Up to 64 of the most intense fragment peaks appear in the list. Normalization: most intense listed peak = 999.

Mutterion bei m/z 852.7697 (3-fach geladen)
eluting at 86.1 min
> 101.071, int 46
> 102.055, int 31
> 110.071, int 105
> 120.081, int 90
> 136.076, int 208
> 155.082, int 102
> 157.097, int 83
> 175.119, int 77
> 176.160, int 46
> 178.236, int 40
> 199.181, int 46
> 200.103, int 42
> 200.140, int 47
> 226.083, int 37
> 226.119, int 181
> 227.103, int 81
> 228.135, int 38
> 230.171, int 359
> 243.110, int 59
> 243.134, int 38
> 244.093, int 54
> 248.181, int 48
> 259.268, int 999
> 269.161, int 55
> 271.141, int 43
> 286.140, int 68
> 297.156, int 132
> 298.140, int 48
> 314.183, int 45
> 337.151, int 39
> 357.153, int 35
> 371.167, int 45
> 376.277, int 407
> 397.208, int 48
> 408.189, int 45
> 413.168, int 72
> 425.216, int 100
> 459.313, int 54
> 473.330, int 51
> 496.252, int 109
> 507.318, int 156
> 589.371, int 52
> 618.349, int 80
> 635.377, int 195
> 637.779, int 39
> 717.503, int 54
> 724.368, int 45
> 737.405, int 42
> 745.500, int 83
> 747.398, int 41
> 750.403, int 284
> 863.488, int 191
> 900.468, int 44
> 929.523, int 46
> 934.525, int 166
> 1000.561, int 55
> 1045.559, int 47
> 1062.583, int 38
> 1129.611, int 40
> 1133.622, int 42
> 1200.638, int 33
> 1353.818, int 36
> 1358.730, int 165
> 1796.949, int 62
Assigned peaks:
m/z 376.277: y1
m/z 507.318: y2
m/z 635.377: y3
m/z 750.403: y4
m/z 863.488: y5
m/z 934.525: y6
m/z 1062.583: y7
m/z 1133.622: y8
m/z 1358.730: y11
m/z 618.349: y3-NH3
m/z 1045.559: y7-NH3
m/z 200.103: a2
m/z 226.119: internal-PGA
m/z 271.141: internal-AAQ
m/z 297.156: internal-PGAA
m/z 357.153: internal-NQN
m/z 425.216: internal-PGAAQ
m/z 496.252: internal-PGAAQA
m/z 101.071: immonium Q
m/z 230.171: tag ion
Candidate sequences:
1) [Acetyl]-ANQNSSNDLLVPGAAQAIDQMK[TMT6plex]	90%
Elemental formula: C104[13C]4H179N30[15N]O38S
Backbone bonds with an ion: 9 of 21
Source protein: Small, acid-soluble spore protein B (sspB, P04832)
Species: Bacillus subtilis
Neutral mass: 2555.287 Da
Order taken from the database: A1-V11, P12-A14

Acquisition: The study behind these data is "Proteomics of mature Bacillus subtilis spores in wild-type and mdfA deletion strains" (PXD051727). Organism: Bacillus subtilis PY79. The sample: strain: PY79; material: mature spores; extract: high pH reversed-phase peptide fraction; fraction: 2. Digestion enzyme: trypsin. Tandem mass spectra were obtained on Orbitrap Fusion.